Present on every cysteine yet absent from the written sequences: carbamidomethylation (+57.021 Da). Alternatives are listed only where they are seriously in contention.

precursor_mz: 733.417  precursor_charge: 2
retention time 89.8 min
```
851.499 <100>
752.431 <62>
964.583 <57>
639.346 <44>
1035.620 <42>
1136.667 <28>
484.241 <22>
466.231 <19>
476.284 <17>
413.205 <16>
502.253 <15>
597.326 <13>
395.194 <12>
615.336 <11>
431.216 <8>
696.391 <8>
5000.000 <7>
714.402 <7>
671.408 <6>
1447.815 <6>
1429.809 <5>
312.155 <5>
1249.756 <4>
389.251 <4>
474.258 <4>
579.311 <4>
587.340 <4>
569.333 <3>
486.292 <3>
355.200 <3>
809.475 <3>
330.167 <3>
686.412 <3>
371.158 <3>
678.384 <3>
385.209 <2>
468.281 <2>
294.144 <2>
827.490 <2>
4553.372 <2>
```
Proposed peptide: ESLTALVLYSLTR (almost certain, 99%)
Mods: none
Molecular formula: C66H112N16O21
Intensity explained: 85%
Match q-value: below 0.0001
Peak labels: 389.251 is y3 | 476.284 is y4 | 639.346 is y5 | 752.431 is y6 | 851.499 is y7 | 964.583 is y8 | 1035.620 is y9 | 1136.667 is y10 | 1249.756 is y11 | 330.167 is b3 | 431.216 is b4 | 502.253 is b5 | 615.336 is b6 | 714.402 is b7 | 827.490 is b8 | 312.155 is b3-H2O | 413.205 is b4-H2O | 484.241 is b5-H2O | 597.326 is b6-H2O | 696.391 is b7-H2O | 809.475 is b8-H2O | 474.258 is a5 | 587.340 is a6 | 686.412 is a7

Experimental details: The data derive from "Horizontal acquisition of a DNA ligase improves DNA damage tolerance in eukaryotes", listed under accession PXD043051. Sample species: Adineta vaga. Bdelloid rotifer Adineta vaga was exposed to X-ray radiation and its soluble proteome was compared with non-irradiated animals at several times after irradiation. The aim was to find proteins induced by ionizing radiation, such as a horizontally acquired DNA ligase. Recorded for this sample: material: whole animal soluble protein extract. Proteolysis was carried out with trypsin. Mass spectrometer used: timsTOF Pro.